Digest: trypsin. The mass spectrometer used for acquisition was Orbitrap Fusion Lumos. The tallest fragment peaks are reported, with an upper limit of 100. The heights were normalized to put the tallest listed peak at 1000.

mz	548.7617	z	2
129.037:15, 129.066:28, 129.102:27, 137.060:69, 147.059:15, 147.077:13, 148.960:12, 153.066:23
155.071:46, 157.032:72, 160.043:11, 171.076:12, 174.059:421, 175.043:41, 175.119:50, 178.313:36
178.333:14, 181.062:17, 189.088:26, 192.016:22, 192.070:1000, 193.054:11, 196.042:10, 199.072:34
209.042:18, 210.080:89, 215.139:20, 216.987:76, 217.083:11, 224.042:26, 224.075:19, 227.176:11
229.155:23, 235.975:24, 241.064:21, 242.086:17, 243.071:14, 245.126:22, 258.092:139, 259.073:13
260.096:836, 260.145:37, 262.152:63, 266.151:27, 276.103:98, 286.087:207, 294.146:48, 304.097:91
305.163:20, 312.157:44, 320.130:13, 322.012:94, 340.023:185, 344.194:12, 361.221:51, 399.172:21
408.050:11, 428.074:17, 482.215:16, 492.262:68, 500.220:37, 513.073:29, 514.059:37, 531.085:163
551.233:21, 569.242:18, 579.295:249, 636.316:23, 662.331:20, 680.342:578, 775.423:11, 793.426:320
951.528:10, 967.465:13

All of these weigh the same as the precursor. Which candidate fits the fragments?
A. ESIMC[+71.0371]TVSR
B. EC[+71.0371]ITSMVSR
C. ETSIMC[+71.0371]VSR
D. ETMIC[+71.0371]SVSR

B - EC[+71.0371]ITSMVSR. Matched b and y ion counts: 6 for A, 9 for B, 4 for C and 4 for D.

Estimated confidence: very high
Peak labels:
175.119,y1
262.152,y2
361.221,y3
492.262,y4
579.295,y5
680.342,y6
793.426,y7
967.465,y8
304.097,b2
245.126,y2-NH3
344.194,y3-NH3
662.331,y6-H2O
775.423,y7-H2O
286.087,b2-H2O
399.172,b3-H2O
500.220,b4-H2O
276.103,a2
320.130,internal TSM